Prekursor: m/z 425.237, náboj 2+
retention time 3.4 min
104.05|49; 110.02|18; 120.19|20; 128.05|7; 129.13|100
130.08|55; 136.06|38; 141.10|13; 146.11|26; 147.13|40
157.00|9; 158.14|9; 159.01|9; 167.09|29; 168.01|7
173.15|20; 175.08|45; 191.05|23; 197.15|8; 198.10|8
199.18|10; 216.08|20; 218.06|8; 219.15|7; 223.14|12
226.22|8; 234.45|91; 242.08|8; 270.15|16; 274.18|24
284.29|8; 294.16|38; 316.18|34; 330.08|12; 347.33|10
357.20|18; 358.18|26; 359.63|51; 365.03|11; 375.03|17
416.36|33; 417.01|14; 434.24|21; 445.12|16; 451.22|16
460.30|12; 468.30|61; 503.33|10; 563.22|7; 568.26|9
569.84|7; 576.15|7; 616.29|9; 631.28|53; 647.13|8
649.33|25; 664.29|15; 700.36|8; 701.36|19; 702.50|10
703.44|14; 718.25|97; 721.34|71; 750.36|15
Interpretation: KTSDALSK
Conf.: tentative
Runners-up: KSASETVK [doubtful]; QLSSSISK [doubtful]
Precursor neutral mass: 848.459 Da
Peak assignments for the first candidate:
129.13 y1-H2O
147.13 y1
234.45 y2
347.33 y3
416.36 parent-H2O^2
503.33 b5
616.29 b6
703.44 b7
721.34 y7

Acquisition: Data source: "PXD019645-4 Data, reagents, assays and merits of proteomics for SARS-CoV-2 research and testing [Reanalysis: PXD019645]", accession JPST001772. enzyme=trypsin. Instrument of acquisition: Orbitrap Fusion Lumos. Fragment tolerance: 0.5 m/z.